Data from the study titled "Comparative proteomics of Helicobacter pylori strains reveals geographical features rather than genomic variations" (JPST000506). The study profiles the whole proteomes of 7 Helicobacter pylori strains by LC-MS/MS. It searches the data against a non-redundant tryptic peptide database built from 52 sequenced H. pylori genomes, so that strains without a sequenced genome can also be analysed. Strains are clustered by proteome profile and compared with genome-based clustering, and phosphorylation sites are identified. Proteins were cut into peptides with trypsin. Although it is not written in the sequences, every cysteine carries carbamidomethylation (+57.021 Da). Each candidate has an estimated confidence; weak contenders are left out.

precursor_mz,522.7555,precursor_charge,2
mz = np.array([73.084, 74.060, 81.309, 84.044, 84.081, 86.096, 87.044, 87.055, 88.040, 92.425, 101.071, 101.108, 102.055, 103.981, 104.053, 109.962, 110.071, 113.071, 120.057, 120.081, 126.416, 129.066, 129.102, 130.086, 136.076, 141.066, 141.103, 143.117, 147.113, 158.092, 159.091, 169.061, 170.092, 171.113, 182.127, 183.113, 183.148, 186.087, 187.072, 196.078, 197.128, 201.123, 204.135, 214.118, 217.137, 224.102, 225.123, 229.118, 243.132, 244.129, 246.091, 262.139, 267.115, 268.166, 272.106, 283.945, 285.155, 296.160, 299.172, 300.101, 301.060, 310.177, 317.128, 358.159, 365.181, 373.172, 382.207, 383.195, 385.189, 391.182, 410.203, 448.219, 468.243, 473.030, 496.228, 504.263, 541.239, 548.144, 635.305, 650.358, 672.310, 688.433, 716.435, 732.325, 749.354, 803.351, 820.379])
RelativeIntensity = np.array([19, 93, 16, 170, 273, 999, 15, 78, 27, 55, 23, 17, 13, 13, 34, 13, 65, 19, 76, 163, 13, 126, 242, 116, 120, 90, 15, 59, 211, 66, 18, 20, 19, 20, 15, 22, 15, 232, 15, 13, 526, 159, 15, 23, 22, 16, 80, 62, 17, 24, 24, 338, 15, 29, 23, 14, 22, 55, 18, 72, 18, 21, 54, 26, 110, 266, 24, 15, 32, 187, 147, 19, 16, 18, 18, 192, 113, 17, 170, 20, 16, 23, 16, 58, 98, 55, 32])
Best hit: (pyro)-QIANMLEDK
Confidence in the match: 99%
Elemental formula: C44H73N11O16S; Calculated mass: 1043.4957 Da; Bond coverage: 7 of 8; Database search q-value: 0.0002; Neutral mass: 1043.496 Da
Fragment annotation: a1 (84.044) | imm. K-NH3 (84.081) | imm. L/I (86.096) | imm. N (87.055) | imm. D (88.040) | imm. Q (101.071) | imm. K (101.108) | imm. E (102.055) | imm. M (104.053) | y1-H2O (129.102) | y1-NH3 (130.086) | y1 (147.113) | internal-AN-CO (158.092) | internal-AN (186.087) | a2 (197.128) | b2 (225.123) | internal-LE (243.132) | y2-H2O (244.129) | internal-NM (246.091) | y2 (262.139) | a3 (268.166) | b3 (296.160) | internal-IAN (299.172) | internal-ANM (317.128) | internal-LED (358.159) | y3-H2O (373.172) | a4 (382.207) | y3 (391.182) | b4 (410.203) | y4 (504.263) | b5 (541.239) | y5 (635.305) | y6-NH3 (732.325) | y6 (749.354) | y7 (820.379)